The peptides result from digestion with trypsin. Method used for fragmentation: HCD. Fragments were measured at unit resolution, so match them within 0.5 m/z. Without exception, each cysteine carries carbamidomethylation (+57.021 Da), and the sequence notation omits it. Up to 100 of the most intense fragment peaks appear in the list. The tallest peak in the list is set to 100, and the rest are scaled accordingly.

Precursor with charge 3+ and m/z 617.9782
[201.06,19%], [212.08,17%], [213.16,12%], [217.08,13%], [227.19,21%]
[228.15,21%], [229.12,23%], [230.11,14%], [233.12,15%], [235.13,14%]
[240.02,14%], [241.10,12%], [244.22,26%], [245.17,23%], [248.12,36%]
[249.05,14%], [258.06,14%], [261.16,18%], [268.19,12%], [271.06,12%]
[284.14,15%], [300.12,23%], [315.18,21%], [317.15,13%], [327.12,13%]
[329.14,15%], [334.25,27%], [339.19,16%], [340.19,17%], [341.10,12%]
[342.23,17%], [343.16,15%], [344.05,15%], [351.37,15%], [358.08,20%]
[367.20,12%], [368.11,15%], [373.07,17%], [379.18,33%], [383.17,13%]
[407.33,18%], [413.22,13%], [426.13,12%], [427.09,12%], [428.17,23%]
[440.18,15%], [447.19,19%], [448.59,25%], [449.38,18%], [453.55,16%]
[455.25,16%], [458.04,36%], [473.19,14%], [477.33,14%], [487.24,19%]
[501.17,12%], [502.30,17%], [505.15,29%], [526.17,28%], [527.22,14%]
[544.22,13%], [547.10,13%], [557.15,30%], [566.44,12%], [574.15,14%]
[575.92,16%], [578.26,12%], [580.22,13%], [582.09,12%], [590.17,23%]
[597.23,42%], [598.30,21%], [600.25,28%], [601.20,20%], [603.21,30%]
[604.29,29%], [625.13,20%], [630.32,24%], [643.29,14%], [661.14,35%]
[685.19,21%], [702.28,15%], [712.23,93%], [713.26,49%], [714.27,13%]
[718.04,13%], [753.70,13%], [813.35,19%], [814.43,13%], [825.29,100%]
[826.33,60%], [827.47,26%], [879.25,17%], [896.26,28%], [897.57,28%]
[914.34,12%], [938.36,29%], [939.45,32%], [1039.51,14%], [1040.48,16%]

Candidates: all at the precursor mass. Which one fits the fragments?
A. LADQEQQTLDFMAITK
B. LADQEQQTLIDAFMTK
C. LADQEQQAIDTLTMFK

B, sequence LADQEQQTLIDAFMTK.

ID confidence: 99%
Peaks accounted for: y2 (248.12) | b3 (300.12) | y3 (379.18) | b4 (428.17) | b8^2 (458.04) | y4 (526.17) | b5 (557.15) | y5-NH3 (580.22) | y5 (597.23) | y5 13C (598.30) | b6 (685.19) | y6 (712.23) | y6 13C (713.26) | b7 (813.35) | b7 13C (814.43) | y7 (825.29) | y7 13C (826.33) | b8 (914.34) | y8 (938.36) | y9 (1039.51)